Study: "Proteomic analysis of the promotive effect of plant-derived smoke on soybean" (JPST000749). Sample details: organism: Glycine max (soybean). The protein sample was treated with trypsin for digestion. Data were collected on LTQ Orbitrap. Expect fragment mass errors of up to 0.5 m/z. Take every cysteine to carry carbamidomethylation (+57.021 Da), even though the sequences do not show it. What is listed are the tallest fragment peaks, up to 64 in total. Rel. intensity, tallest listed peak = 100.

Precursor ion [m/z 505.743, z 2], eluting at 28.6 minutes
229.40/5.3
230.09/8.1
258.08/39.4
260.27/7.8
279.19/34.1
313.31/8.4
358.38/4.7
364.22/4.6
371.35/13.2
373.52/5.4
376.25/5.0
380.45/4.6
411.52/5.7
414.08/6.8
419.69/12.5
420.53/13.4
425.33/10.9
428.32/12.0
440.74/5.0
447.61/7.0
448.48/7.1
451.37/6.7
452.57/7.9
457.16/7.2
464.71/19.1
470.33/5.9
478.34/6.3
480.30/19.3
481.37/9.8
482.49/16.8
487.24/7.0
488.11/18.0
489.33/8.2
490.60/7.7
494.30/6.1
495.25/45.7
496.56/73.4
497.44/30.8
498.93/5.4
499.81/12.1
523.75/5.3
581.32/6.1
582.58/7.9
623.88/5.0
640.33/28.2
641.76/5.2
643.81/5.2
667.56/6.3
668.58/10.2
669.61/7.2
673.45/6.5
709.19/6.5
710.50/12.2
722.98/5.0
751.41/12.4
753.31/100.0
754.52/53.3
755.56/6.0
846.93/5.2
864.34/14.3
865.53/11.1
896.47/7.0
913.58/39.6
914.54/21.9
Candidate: PCLCGYLK
Match probability: 50%
Not ruled out: PCLCGYIK, 50%
Measured neutral mass: 1009.471 Da
Annotated peaks (first sequence): 230.09 [a2], 258.08 [b2], 260.27 [y2], 371.35 [b3], 480.30 [y4], 496.56 [parent-H2O²⁺], 640.33 [y5], 751.41 [b6], 753.31 [y6], 864.34 [b7], 896.47 [y7-NH3], 913.58 [y7], 914.54 [y7+i]